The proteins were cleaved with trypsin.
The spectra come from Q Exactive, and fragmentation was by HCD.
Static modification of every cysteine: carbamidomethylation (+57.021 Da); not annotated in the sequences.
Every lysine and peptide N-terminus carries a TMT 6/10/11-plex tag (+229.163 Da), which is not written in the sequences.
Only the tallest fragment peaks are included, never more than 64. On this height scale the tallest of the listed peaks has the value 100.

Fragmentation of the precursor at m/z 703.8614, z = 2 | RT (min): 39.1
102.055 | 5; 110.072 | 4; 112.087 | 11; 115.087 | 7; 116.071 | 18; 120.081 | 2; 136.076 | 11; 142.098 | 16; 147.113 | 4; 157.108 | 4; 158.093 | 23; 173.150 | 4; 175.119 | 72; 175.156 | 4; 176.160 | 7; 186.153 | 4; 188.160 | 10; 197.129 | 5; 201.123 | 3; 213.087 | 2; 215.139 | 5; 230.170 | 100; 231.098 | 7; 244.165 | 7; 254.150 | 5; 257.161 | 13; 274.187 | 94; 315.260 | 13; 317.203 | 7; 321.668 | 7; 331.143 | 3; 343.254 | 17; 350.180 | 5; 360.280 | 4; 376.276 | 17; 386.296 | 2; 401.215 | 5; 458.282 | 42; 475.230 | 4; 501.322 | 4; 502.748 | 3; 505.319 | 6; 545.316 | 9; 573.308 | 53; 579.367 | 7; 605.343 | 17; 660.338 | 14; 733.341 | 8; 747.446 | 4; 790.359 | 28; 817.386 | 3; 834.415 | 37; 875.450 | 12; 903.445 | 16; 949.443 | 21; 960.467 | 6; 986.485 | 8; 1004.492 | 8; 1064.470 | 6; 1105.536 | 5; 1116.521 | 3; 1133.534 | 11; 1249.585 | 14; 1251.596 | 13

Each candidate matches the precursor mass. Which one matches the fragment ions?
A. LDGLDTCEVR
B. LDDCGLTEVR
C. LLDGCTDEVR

Candidate B. Matched ions (b and y): 9 for A, 13 for B and 6 for C.

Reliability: 0.99
Annotation: immonium E (102.055) | immonium R-NH3 (112.087) | y1-H2O (157.108) | y1-NH3 (158.093) | y1 (175.119) | internal LT-H2O (197.129) | internal TE-H2O (213.087) | internal LT (215.139) | cleaved tag (230.170) | internal TE (231.098) | y2-NH3 (257.161) | y2 (274.187) | a1 (315.260) | internal CGL (331.143) | b1 (343.254) | b2 (458.282) | a3 (545.316) | b3 (573.308) | b4 (733.341) | b5 (790.359) | y7-NH3 (817.386) | y7 (834.415) | a6 (875.450) | b6 (903.445) | y8 (949.443) | b7-H2O (986.485) | b7 (1004.492) | y9 (1064.470) | a8 (1105.536) | b8 (1133.534)